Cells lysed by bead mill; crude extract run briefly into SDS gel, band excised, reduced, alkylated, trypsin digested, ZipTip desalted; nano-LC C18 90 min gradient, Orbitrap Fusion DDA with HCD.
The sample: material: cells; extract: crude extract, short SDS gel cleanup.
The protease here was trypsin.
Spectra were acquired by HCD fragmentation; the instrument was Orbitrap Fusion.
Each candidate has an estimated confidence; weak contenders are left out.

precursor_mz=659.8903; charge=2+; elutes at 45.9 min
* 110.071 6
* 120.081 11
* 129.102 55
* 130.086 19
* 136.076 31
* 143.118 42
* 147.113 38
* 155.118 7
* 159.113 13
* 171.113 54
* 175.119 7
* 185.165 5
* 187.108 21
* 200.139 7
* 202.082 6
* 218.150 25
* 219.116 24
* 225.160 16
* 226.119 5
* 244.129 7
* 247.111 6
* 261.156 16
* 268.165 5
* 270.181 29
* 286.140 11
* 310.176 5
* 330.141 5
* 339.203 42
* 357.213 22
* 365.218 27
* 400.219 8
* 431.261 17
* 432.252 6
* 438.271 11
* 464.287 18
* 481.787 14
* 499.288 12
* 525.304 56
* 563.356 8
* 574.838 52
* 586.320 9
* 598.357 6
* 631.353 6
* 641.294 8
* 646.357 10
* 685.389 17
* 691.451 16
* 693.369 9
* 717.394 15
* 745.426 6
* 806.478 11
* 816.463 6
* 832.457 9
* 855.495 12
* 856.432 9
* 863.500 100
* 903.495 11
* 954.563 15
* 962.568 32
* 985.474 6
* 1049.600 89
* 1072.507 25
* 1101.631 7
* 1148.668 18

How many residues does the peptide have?
Its length is 13 residues.

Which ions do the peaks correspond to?
147.113 [y1+], 218.150 [y2+], 365.218 [y3+], 464.287 [y4+], 563.356 [y5+], 691.451 [y6+], 806.478 [y7+], 863.500 [y8+], 432.252 [y8++], 962.568 [y9+], 481.787 [y9++], 1049.600 [y10+], 525.304 [y10++], 1148.668 [y11+], 574.838 [y11++], 171.113 [b2+], 270.181 [b3+], 357.213 [b4+], 855.495 [b9+], 954.563 [b10+], 1101.631 [b11+], 129.102 [y1-H2O+], 130.086 [y1-NH3+], 200.139 [y2-H2O+], 339.203 [b4-H2O+], 438.271 [b5-H2O+], 143.118 [a2+], 159.113 [int. VS-CO], 187.108 [int. VS], 244.129 [int. DK], 400.219 [int. VGDK], 120.081 [Imm-F]

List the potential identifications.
{"GLVSVGDKVVFAK": "99%"}

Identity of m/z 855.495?
Peak at m/z 855.495, assigned b9+: the first 9 residues (GLVSVGDKV), charge 1+.

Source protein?
Co-chaperonin GroES (groS, A0AA86AKR5, Sulfurospirillum multivorans), residues 51 to 63.

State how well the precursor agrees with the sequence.
The calculated m/z comes out at 659.8901, for an error of +0.3 ppm.